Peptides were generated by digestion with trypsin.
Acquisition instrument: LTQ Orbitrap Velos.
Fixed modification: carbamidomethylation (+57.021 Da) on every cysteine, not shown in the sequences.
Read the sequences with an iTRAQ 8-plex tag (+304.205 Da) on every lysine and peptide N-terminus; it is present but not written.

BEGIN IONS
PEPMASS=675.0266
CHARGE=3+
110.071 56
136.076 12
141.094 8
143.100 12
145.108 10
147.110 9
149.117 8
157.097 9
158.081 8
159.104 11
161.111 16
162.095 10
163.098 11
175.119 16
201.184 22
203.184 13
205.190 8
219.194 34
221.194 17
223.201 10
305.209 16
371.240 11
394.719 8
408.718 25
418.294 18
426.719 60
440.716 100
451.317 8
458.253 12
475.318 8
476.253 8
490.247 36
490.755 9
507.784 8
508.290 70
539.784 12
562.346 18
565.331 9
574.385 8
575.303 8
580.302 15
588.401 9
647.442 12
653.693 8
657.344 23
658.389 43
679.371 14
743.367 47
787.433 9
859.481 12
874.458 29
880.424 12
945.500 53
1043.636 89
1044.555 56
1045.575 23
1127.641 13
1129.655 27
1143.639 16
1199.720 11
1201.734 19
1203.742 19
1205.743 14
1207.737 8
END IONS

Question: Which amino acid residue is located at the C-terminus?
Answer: R, that is, arginine.

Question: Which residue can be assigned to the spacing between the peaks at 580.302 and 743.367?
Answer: The difference is 163.065, which corresponds to tyrosine (Y), residue mass 163.063.

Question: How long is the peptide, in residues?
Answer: Its length is 16 residues.

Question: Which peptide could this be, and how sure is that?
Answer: M[+15.9949]GAYHVVASEPLTATR (99%)

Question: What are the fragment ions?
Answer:
110.071 imm H
136.076 imm Y
175.119 y1
305.209 whole tag
440.716 b5++
490.247 b6++
539.784 b7++
575.303 b8++
580.302 b3
653.693 p-CH4SO+++
658.389 y6
679.371 b4-CH4SO
743.367 b4
787.433 y7
874.458 y8
880.424 b5
945.500 y9
1044.555 y10
1143.639 y11

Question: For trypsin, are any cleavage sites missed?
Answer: No missed cleavages.

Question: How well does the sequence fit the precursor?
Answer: A theoretical m/z of 675.0243 puts the error at +3.4 ppm.

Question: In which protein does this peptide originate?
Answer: FAS1 domain-containing protein (PHATRDRAFT_49876, B7GC61), residues 119 to 134.